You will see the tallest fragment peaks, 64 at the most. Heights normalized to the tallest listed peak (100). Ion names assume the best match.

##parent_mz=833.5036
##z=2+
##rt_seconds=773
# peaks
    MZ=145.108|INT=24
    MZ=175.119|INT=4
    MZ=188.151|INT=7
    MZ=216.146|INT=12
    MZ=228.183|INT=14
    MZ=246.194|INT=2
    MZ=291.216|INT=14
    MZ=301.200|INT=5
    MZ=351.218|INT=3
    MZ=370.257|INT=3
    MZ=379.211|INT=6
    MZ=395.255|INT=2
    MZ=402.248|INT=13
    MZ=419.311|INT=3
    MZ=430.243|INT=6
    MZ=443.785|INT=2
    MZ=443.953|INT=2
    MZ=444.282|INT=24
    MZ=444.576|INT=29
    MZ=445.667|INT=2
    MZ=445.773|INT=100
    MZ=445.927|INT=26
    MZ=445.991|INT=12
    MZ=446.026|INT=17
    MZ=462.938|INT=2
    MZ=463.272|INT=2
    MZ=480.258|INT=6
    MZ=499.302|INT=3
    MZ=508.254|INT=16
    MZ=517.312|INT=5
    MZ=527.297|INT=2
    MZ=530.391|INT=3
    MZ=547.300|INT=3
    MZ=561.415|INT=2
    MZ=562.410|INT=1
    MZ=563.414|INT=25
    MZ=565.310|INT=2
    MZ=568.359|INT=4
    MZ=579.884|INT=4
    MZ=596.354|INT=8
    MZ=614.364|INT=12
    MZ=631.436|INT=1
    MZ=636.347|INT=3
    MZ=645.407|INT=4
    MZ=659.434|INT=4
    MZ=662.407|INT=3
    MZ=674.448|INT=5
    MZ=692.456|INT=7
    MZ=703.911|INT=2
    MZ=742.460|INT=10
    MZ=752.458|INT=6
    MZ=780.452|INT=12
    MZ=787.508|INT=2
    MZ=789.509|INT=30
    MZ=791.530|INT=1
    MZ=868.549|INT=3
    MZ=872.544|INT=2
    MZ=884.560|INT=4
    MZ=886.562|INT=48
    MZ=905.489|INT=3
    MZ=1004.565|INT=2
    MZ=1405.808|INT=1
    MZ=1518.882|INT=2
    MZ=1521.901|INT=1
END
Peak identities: 291.216 -> y1 | 563.414 -> y2 | 692.456 -> y3 | 789.509 -> y4 | 395.255 -> y4++ | 886.562 -> y5 | 443.785 -> y5++ | 579.884 -> y6++ | 216.146 -> b1 | 379.211 -> b2 | 508.254 -> b3 | 780.452 -> b4 | 674.448 -> y3-H2O | 868.549 -> y5-H2O | 188.151 -> a1 | 351.218 -> a2 | 480.258 -> a3 | 752.458 -> a4 | 499.302 -> internal-EK[iTRAQ4plex]P | 547.300 -> internal-YEK[iTRAQ4plex]-H2O | 565.310 -> internal-YEK[iTRAQ4plex] | 596.354 -> internal-EK[iTRAQ4plex]PP | 145.108 -> whole tag
Hits:
* [iTRAQ4plex]-AYEK[iTRAQ4plex]PPEK[iTRAQ4plex]K[iTRAQ4plex] (99%)
PTMs: an iTRAQ 4-plex tag on the N-terminus, an iTRAQ 4-plex tag on K4, an iTRAQ 4-plex tag on K8 and an iTRAQ 4-plex tag on K9
Precursor mass error: -1.3 ppm
Matched intensity: 42%
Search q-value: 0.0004
Precursor neutral mass: 1664.993 Da
Residues the ladder does not order: none

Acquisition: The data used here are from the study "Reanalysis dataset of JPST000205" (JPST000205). Organism(s): Homo sapiens. Sample details: strain: HCT116; material: cells; health: colorectal cancer; itraq mix: metastatic clone (116, 117) vs non-metastatic parent clone (114, 115). Protein digestion was performed with trypsin. The instrument in this experiment was LTQ Orbitrap Velos.